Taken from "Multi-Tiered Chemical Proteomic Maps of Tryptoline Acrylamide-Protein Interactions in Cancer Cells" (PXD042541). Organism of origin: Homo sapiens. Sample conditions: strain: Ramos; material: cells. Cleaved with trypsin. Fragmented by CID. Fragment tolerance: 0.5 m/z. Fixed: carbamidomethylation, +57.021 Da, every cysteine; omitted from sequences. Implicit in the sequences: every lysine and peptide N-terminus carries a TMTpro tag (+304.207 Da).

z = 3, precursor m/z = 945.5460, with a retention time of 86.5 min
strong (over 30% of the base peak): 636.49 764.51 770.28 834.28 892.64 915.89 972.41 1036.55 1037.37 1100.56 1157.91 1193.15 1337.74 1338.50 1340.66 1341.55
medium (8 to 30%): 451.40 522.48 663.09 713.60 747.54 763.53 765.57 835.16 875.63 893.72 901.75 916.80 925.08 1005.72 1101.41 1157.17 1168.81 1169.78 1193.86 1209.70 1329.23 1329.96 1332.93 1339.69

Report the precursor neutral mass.
A neutral mass of 2833.616 Da follows from (m/z − 1.00728) × 3.

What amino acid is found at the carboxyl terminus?
K = lysine.

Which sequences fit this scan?
LTEDKETLQYLQQNAK, 99%

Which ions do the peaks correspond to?
y(1) (451.40), y(2) (522.48), y(3) (636.49), y(4) (764.51), y(5) (892.64), y(6) (1005.72), y(7) (1168.81), b(4) (763.53), b(6)(2+) (663.09), b(7)(2+) (713.60), b(8)(2+) (770.28), b(9)(2+) (834.28), b(10)(2+) (915.89), b(11)(2+) (972.41), b(13)(2+) (1100.56), b(14)(2+) (1157.17), b(15)(2+) (1193.15), y(5)-NH3 (875.63), y(12)(2+) or b(12)(2+) (1036.55), y(4) iso1 (765.57), y(5) iso1 (893.72), y(7) iso1 (1169.78)